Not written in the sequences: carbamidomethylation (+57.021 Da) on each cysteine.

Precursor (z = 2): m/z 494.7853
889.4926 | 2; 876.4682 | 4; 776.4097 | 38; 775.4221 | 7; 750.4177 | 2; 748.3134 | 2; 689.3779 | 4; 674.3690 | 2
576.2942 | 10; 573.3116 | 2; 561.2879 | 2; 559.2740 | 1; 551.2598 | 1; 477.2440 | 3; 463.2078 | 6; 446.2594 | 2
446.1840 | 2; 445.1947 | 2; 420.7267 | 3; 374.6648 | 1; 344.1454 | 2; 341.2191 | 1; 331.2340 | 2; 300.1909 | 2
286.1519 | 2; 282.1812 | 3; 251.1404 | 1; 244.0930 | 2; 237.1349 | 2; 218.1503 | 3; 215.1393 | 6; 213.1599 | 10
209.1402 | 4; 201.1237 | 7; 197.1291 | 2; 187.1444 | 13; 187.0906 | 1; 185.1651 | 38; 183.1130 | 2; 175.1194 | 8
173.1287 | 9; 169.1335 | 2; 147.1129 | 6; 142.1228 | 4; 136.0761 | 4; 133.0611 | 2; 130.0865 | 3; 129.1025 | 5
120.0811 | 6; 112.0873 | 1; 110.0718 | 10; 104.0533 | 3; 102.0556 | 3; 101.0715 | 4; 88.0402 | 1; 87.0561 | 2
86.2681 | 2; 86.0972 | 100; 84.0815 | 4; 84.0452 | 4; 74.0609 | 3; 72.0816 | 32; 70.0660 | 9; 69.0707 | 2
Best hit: VISILCQR
Reliability: almost certain, 99%
Also possible: none
Modifications: only the fixed ones
Intensity explained: 66%
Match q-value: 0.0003
Order not shown by the fragments: C6-Q7
Peak identities: 72.0816: imm(V), 84.0452: imm(Q-17), 86.0972: imm(L/I), 101.0715: imm(Q), 112.0873: imm(R-17), 173.1287: int IS-28, 175.1194: y1, 183.1130: int IS-18, 185.1651: a2, 201.1237: int IS, 213.1599: b2, 282.1812: b3-18, 286.1519: y2-17, 300.1909: b3, 445.1947: y3-18, 446.1840: y3-17, 463.2078: y3, 576.2942: y4, 689.3779: y5, 776.4097: y6, 889.4926: y7

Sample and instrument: Cleaved with trypsin. How were the ions fragmented? By HCD.